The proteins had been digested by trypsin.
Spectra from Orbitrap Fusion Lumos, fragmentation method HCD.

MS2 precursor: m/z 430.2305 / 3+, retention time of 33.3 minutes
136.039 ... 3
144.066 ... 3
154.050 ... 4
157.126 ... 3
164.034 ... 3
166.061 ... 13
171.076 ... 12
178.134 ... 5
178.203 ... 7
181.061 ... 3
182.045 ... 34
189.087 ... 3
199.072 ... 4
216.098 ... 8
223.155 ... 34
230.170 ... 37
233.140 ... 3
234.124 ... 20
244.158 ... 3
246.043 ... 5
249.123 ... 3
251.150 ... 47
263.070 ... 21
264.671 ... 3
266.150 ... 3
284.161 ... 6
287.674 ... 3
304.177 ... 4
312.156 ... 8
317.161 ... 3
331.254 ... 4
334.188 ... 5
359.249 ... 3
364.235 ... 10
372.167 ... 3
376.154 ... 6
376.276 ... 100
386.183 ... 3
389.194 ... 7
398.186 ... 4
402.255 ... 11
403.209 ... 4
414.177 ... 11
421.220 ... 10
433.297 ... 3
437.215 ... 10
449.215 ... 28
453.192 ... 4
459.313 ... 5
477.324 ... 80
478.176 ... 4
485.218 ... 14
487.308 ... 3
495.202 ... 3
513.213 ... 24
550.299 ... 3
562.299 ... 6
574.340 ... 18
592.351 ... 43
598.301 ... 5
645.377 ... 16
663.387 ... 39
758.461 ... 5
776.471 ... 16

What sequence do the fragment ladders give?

The neutral mass calculated from the precursor m/z 430.2305 and charge 3+ is 1287.670 Da.

y series from the C-terminal end, starting value H2O + H+ (19.018):
y1 376.276: +357.258 = K(+229.16)
y2 477.324: +101.048 = T
y3 592.351: +115.027 = D
y4 663.387: +71.036 = A
y5 776.471: +113.084 = L/I
Last y -> MH+ (whole peptide): 512.21 = a gap, left open

Reading the b ions from the N-terminus, with a proton (1.007) as the start:
b2 263.070: +262.063 = a gap, perhaps D + M(+15.99), or M + M
b3 376.154: +113.084 = L/I
b4 513.213: +137.059 = H

What the steps support is <gap 262.063>LHLADTK(tmt); they leave the rest open. Each L may be isoleucine.

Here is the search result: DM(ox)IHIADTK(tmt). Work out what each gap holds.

DM(ox) accounts for the 262.063 gap (calc. 262.062).
Total: 1287.670 Da calculated, 1287.670 Da from the precursor.

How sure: 0.99
Peak identities:
- b2-64, 199.07
- int. IH-28, 223.16
- intact tag, 230.17
- int. IH, 251.15
- b2, 263.07
- y3-18^2+, 287.67
- b3-64, 312.16
- y1-17, 359.25
- int. IHI, 364.24
- b3, 376.15
- y1, 376.28
- int. M(ox)IH, 398.19
- int. HIAD, 437.22
- b4-64, 449.22
- y2-18, 459.31
- y2, 477.32
- a4, 485.22
- b4-18, 495.20
- b4, 513.21
- b5-64, 562.30
- y3-18, 574.34
- y3, 592.35
- y4-18, 645.38
- y4, 663.39
- y5-18, 758.46
- y5, 776.47